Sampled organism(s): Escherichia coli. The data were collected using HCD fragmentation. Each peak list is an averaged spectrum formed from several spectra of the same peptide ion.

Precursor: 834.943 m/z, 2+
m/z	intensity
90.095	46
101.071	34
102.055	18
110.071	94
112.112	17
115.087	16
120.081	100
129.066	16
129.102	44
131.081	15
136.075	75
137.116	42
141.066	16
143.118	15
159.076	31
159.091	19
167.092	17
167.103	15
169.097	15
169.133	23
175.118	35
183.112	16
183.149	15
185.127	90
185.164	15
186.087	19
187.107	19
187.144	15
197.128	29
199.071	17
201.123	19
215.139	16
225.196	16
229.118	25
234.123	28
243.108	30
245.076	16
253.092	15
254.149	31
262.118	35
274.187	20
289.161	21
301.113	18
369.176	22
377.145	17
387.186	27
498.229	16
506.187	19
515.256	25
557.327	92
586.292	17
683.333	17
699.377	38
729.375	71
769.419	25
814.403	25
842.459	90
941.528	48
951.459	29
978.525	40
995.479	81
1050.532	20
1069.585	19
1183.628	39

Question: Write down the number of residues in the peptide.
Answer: Residues: 16.

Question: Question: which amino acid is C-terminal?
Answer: The residue is arginine (R).

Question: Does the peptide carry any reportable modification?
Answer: Yes, the peptide bears a heavy SILAC label on R16.

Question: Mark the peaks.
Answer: 101.071 immonium Q, 131.081 a_2, 141.066 b_2-18, 159.076 b_2, 185.127 y_1, 254.149 b_3-18, 369.176 b_4-18, 387.186 b_4, 557.327 y_5, 729.375 y_7, 842.459 y_8, 941.528 y_9, 1069.585 y_10, 1183.628 y_11

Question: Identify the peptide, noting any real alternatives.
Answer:
- GTLDVNQVIGDTTAVR[Label:13C(6)15N(4)] (prob. 0.99)

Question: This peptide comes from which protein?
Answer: Catecholate siderophore receptor Fiu (fiu, P75780), residues 197 to 212.

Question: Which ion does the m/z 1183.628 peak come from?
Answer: The peak at m/z 1183.628 is assigned to y_11, which represents the last 11 residues (NQVIGDTTAVR), charge 1+.